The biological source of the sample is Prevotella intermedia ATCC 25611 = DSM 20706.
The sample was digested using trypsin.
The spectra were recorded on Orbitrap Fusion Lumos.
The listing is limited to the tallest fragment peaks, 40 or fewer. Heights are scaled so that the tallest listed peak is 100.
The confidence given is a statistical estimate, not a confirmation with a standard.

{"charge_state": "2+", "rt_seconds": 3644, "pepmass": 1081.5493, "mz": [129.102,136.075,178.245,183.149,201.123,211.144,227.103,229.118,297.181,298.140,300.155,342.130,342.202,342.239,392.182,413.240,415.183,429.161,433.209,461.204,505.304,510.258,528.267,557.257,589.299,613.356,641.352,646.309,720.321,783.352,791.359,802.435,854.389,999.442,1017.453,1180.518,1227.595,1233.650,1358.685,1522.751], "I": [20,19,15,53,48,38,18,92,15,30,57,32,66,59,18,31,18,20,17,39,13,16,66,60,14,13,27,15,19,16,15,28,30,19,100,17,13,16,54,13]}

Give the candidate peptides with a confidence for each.
DLLADLYPEDSKPEAYPLL 99%

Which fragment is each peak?
b2 (229.12); b3 (342.20); b5 (528.27); PEDSK internal (557.26); y3 (342.24); LAD internal (300.16); y12 (1358.69); PL-CO internal (183.15); a2 (201.12); PEAY internal (461.20); PL internal (211.14); PED internal (342.13); b4 (413.24); PEA internal (298.14); y7 (802.44); b6 (641.35); PEDS internal (429.16); imm. Y (136.08); DLY internal (392.18); PE internal (227.10); b5-H2O (510.26); a6 (613.36); y4 (505.30)

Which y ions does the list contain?
y3, y4, y7 and y12.

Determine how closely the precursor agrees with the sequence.
Against the calculated m/z of 1081.5488, the error is +0.5 ppm.